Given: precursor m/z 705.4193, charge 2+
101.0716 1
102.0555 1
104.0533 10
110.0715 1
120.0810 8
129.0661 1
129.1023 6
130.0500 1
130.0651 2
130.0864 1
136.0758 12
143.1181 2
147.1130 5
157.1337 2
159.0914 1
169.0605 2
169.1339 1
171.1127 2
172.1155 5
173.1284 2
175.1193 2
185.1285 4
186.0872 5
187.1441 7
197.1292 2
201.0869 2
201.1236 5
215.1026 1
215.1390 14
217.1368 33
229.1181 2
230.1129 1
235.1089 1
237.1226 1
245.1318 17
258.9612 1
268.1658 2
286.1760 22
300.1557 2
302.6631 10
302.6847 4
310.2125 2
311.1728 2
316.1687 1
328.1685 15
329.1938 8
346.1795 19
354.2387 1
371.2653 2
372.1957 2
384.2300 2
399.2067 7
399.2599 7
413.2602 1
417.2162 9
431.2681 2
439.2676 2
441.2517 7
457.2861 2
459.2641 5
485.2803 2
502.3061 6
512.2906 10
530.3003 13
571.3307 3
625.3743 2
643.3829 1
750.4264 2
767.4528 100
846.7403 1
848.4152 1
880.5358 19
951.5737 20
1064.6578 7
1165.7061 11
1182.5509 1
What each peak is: y1 +R = 175.1193, y3 +PG = 329.1938, y4 +K = 457.2861, y5 +N = 571.3307, y7 +PV = 767.4528, y7^2 = 384.2300, y8 +I = 880.5358, y9 +A = 951.5737, y10 +L = 1064.6578, y11 +T = 1165.7061, b2 +MI = 245.1318, b3 +T = 346.1795, b4 +L = 459.2641, b5 +A = 530.3003, b6 +I = 643.3829, y7-NH3 = 750.4264, b3-H2O = 328.1685, b4-H2O = 441.2517, b5-H2O = 512.2906, b6-H2O = 625.3743, a2 = 217.1368, a4 = 431.2681, a5 = 502.3061, internal-LA-CO = 157.1337, internal-PV-CO = 169.1339, internal-LA = 185.1285, internal-IT-CO = 187.1441, internal-PV = 197.1292, internal-IT = 215.1390, internal-TLA-H2O = 268.1658, internal-TLA = 286.1760, internal-IPV = 310.2125, internal-PVN = 311.1728, internal-ITLA = 399.2599, internal-PVNK = 439.2676, imm M = 104.0533
Proposed peptide: MITLAIPVNKPGR - 99%
Mods: none | Calculated mass: 1408.8224 Da | Intensity explained: 77% | Backbone bonds with an ion: 9 of 12

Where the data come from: Conditions of this sample: organism: mouse gut metagenome; material: faeces. Proteins were cut into peptides with trypsin. How were the spectra acquired? On Q Exactive HF, using HCD.